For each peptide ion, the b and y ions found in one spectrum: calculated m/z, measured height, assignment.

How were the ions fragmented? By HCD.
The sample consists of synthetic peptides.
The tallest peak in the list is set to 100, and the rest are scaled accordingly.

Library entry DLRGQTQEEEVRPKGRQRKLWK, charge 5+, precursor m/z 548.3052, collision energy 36
147.113 / 11.33 "y1"
193.113 / 3.59 "b3²⁺"
221.624 / 1.24 "b4²⁺"
229.118 / 10.24 "b2"
244.162 / 1.08 "y5³⁺"
285.653 / 4.50 "b5²⁺"
333.192 / 4.53 "y2"
336.177 / 13.60 "b6²⁺"
385.219 / 12.41 "b3"
400.206 / 1.25 "b7²⁺"
442.241 / 10.92 "b4"
446.276 / 1.60 "y3"
464.728 / 0.60 "b8²⁺"
484.972 / 1.77 "y11³⁺"
517.995 / 40.72 "y12³⁺"
536.330 / 1.89 "y8²⁺"
561.009 / 18.53 "y13³⁺"
570.299 / 36.96 "b5"
574.371 / 1.36 "y4"
604.023 / 44.95 "y14³⁺"
647.038 / 100.00 "y15³⁺"
648.904 / 7.26 "y10²⁺"
671.347 / 11.16 "b6"
689.724 / 30.27 "y16³⁺"
723.406 / 14.07 "y17³⁺"
799.406 / 1.86 "b7"
858.531 / 0.76 "y6"

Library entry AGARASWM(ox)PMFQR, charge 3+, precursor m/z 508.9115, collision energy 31
129.066 / 0.71 "b2"
175.119 / 6.28 "y1"
303.178 / 1.83 "y2"
339.673 / 12.38 "y5²⁺"
350.680 / 4.88 "b7²⁺"
356.204 / 2.23 "b4"
413.191 / 1.61 "y6²⁺"
424.198 / 6.82 "b8²⁺"
427.241 / 1.61 "b5"
450.246 / 17.97 "y3"
472.724 / 0.56 "b9²⁺"
514.273 / 5.98 "b6"
581.286 / 9.76 "y4"
678.339 / 100.00 "y5"
698.834 / 1.13 "y11²⁺"
700.353 / 31.86 "b7"
727.345 / 2.13 "y12²⁺"
825.375 / 1.61 "y6"

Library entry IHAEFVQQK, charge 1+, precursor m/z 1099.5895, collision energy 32
251.150 / 14.15 "b2"
322.187 / 7.56 "b3"
403.230 / 15.17 "y3"
451.230 / 12.60 "b4"
502.298 / 23.00 "y4"
598.298 / 46.02 "b5"
649.367 / 36.06 "y5"
697.367 / 100.00 "b6"
778.409 / 21.48 "y6"
825.425 / 62.55 "b7"
849.446 / 57.91 "y7"
953.484 / 71.04 "b8"
986.505 / 14.65 "y8"

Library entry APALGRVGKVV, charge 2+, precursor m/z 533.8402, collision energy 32
118.086 / 2.70 "y1"
169.097 / 39.11 "b2"
217.155 / 12.59 "y2"
240.134 / 26.86 "b3"
345.250 / 1.08 "y3"
353.218 / 7.04 "b4"
402.271 / 1.65 "y4"
410.240 / 0.64 "b5"
414.277 / 2.71 "y8²⁺"
425.767 / 24.66 "b9²⁺"
449.795 / 6.93 "y9²⁺"
475.301 / 55.42 "b10²⁺"
498.322 / 100.00 "y10²⁺"
501.340 / 0.98 "y5"
566.341 / 2.71 "b6"
657.441 / 2.81 "y6"
665.409 / 2.84 "b7"
714.462 / 45.17 "y7"
722.431 / 2.76 "b8"
827.546 / 36.84 "y8"
850.526 / 26.37 "b9"
898.583 / 65.43 "y9"
949.594 / 1.66 "b10"
995.636 / 7.69 "y10"

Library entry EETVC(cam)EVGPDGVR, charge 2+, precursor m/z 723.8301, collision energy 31
175.119 / 9.53 "y1"
259.092 / 17.42 "b2"
331.209 / 38.57 "y3"
360.140 / 17.93 "b3"
446.236 / 0.98 "y4"
459.209 / 3.64 "b4"
494.729 / 8.03 "y9²⁺"
543.289 / 19.04 "y5"
600.310 / 100.00 "y6"
699.378 / 47.73 "y7"
748.282 / 1.03 "b6"
828.421 / 34.84 "y8"
988.452 / 99.80 "y9"
1087.520 / 21.29 "y10"
1188.568 / 16.80 "y11"

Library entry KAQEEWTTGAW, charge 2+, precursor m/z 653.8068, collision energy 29
200.139 / 1.12 "b2"
205.097 / 100.00 "y1"
276.134 / 25.32 "y2"
328.198 / 4.86 "b3"
333.156 / 5.22 "y3"
386.685 / 1.82 "b6²⁺"
434.203 / 7.56 "y4"
437.209 / 1.12 "b7²⁺"
457.241 / 4.91 "b4"
516.243 / 2.03 "b9²⁺"
535.251 / 3.42 "y5"
551.762 / 1.92 "b10²⁺"
586.283 / 10.05 "b5"
721.330 / 2.46 "y6"
772.362 / 13.38 "b6"
873.410 / 11.78 "b7"
974.458 / 12.00 "b8"
1031.479 / 21.68 "b9"
1102.516 / 55.03 "b10"

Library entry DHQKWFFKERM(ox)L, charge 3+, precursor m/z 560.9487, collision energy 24
132.102 / 9.47 "y1"
253.093 / 100.00 "b2"
346.692 / 13.75 "y5²⁺"
348.167 / 4.13 "b5²⁺"
381.152 / 13.92 "b3"
420.226 / 12.66 "y6²⁺"
421.701 / 11.74 "b6²⁺"
435.238 / 6.58 "y3"
493.760 / 11.66 "y7²⁺"
495.235 / 16.95 "b7²⁺"
509.247 / 7.68 "b4"
559.283 / 23.09 "b8²⁺"
564.281 / 31.68 "y4"
586.800 / 16.48 "y8²⁺"
623.804 / 5.69 "b9²⁺"
650.847 / 30.21 "y9²⁺"
692.376 / 24.59 "y5"
714.876 / 98.53 "y10²⁺"
839.444 / 15.23 "y6"
842.394 / 7.69 "b6"
986.513 / 4.04 "y7"
989.463 / 9.17 "b7"

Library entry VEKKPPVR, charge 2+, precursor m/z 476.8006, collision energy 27
175.119 / 22.39 "y1"
229.118 / 6.81 "b2"
357.213 / 8.34 "b3"
362.745 / 48.24 "y6²⁺"
427.266 / 10.11 "y7²⁺"
468.293 / 100.00 "y4"
485.308 / 14.95 "b4"
596.388 / 32.50 "y5"
724.483 / 16.69 "y6"
778.482 / 4.92 "b7"

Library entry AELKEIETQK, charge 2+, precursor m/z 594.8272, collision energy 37
147.113 / 34.79 "y1"
201.087 / 100.00 "b2"
275.171 / 16.81 "y2"
314.171 / 13.29 "b3"
376.219 / 39.16 "y3"
438.245 / 23.68 "y7²⁺"
442.266 / 7.13 "b4"
494.787 / 12.55 "y8²⁺"
505.262 / 27.56 "y4"
571.309 / 25.24 "b5"
618.346 / 40.36 "y5"
684.393 / 14.07 "b6"
747.388 / 72.56 "y6"
813.435 / 9.60 "b7"
875.483 / 45.56 "y7"
914.483 / 6.02 "b8"
988.567 / 23.55 "y8"

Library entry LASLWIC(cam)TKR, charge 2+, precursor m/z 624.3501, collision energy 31
175.119 / 12.25 "y1"
185.128 / 28.83 "b2"
272.160 / 34.59 "b3"
303.214 / 3.79 "y2"
339.192 / 1.18 "y5²⁺"
385.245 / 5.90 "b4"
404.262 / 6.96 "y3"
432.231 / 25.66 "y6²⁺"
488.773 / 14.95 "y7²⁺"
532.289 / 50.68 "y8²⁺"
564.292 / 46.95 "y4"
567.808 / 28.61 "y9²⁺"
571.324 / 7.39 "b5"
677.376 / 72.80 "y5"
684.408 / 2.52 "b6"
863.456 / 100.00 "y6"
976.540 / 18.03 "y7"
1063.572 / 41.46 "y8"
1134.609 / 9.63 "y9"

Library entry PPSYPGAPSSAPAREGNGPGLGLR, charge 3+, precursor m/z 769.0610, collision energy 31
175.119 / 3.28 "y1"
195.113 / 2.31 "b2"
282.145 / 15.37 "b3"
445.208 / 15.50 "b4"
647.355 / 1.58 "y13²⁺"
670.320 / 2.35 "b7"
682.873 / 1.85 "y14²⁺"
818.432 / 25.05 "y17²⁺"
853.950 / 3.91 "y18²⁺"
882.461 / 11.64 "y19²⁺"
930.987 / 100.00 "y20²⁺"
1009.490 / 2.10 "b22²⁺"
1012.519 / 13.21 "y21²⁺"

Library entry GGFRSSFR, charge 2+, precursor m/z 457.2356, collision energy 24
115.050 / 4.59 "b2"
175.119 / 91.94 "y1"
262.119 / 8.75 "b3"
322.187 / 11.63 "y2"
400.214 / 10.74 "y6²⁺"
409.219 / 19.24 "y3"
418.220 / 27.03 "b4"
428.725 / 8.26 "y7²⁺"
496.251 / 77.64 "y4"
505.252 / 8.09 "b5"
592.284 / 17.47 "b6"
739.352 / 100.00 "b7"

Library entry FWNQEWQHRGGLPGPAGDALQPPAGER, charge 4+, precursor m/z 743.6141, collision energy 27
175.119 / 5.45 "y1"
265.140 / 6.67 "y5²⁺"
313.666 / 37.92 "y6²⁺"
334.155 / 3.23 "b2"
432.220 / 1.50 "y4"
529.273 / 15.03 "y5"
621.301 / 2.01 "b16³⁺"
626.326 / 100.00 "y6"
640.308 / 1.20 "b17³⁺"
668.336 / 1.67 "y14²⁺"
678.650 / 14.50 "b18³⁺"
702.329 / 3.42 "b19³⁺"
713.824 / 1.84 "b11²⁺"
716.863 / 2.61 "y15²⁺"
754.384 / 17.55 "y7"
756.386 / 3.10 "y22³⁺"
770.366 / 10.33 "b12²⁺"
830.426 / 2.05 "y18²⁺"
842.086 / 2.64 "y24³⁺"
847.403 / 17.38 "b14²⁺"
847.412 / 17.38 "b23³⁺"
931.448 / 4.57 "b16²⁺"
959.958 / 2.76 "b17²⁺"
1017.472 / 18.80 "b18²⁺"
1052.990 / 28.81 "b19²⁺"
1109.532 / 10.88 "b20²⁺"
1110.554 / 12.01 "y11"
1173.562 / 7.61 "b21²⁺"
1539.724 / 2.09 "b12"